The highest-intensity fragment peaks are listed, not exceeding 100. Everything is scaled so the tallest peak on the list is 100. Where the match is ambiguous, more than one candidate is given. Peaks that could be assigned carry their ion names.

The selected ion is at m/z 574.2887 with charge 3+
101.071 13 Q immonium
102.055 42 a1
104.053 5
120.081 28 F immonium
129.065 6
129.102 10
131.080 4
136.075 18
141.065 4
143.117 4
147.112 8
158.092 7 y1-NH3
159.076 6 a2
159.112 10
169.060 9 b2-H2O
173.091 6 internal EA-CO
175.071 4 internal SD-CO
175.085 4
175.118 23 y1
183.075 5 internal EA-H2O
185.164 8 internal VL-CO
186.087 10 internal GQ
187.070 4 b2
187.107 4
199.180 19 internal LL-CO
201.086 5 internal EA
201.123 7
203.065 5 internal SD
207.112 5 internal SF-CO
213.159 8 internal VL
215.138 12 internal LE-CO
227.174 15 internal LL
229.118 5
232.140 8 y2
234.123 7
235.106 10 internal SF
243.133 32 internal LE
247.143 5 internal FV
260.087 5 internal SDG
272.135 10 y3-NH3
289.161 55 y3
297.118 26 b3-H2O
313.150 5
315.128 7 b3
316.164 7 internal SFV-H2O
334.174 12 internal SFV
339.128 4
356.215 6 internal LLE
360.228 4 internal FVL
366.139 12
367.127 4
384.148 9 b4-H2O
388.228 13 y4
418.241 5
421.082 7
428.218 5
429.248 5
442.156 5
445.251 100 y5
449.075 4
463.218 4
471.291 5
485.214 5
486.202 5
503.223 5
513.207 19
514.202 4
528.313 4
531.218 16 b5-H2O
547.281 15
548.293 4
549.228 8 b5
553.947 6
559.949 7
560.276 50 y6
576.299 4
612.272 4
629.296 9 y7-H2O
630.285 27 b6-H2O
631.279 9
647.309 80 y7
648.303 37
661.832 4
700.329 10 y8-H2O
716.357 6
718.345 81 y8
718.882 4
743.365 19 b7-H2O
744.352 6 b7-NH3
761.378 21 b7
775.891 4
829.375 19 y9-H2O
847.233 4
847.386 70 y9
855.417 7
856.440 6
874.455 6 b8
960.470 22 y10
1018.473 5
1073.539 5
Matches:
  EGQSFVLLEASDGVGGR - confident, 99%
Modifications: none
Chemical formula: C73H117N21O27
Monoisotopic mass: 1719.8428 Da
Matched intensity: 75%
Cleavages seen: 13 of 16
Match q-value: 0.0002

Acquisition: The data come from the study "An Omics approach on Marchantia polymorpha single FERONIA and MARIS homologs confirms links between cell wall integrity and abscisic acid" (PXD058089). This sample is of Marchantia polymorpha origin. Enzymatic digestion was performed using trypsin. Instrument used: Q Exactive Plus. Fragmentation used: HCD.